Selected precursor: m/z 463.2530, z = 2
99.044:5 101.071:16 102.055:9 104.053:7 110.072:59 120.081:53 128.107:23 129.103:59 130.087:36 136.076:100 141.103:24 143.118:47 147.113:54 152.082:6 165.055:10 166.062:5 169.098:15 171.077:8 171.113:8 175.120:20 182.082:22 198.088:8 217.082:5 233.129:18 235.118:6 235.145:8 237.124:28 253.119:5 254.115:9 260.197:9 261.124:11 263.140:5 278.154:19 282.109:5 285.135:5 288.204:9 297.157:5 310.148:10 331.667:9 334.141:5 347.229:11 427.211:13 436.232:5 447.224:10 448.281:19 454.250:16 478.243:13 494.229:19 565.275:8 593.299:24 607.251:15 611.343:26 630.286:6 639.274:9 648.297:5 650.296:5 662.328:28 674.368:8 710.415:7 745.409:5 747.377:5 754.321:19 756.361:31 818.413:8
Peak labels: a1 101.071 | y1-H2O 129.103 | y1-NH3 130.087 | Imm-Y 136.076 | y1 147.113 | b2-H2O 198.088 | y2 260.197 | b3-H2O 297.157 | y3 347.229 | y4 448.281 | precursor-H2O(2+) 454.250 | y5 611.343 | b6-H2O 648.297 | y6 710.415
Likeliest peptide: QSVYTSLK - 0.99
PTMs: none; Precursor error: -0.2 ppm; Intensity explained: 34%; Bonds covered: 6 of 7; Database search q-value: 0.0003; Organism: Bombyx mori; Observed mass: 924.491 Da; Residues whose order the peaks leave open: Q1-S2

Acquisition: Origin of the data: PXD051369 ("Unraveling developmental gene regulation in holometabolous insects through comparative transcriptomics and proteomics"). Organism of origin: Bombyx mori. The proteins were cleaved with trypsin. Spectra were acquired by HCD fragmentation; the instrument was Orbitrap Exploris 480.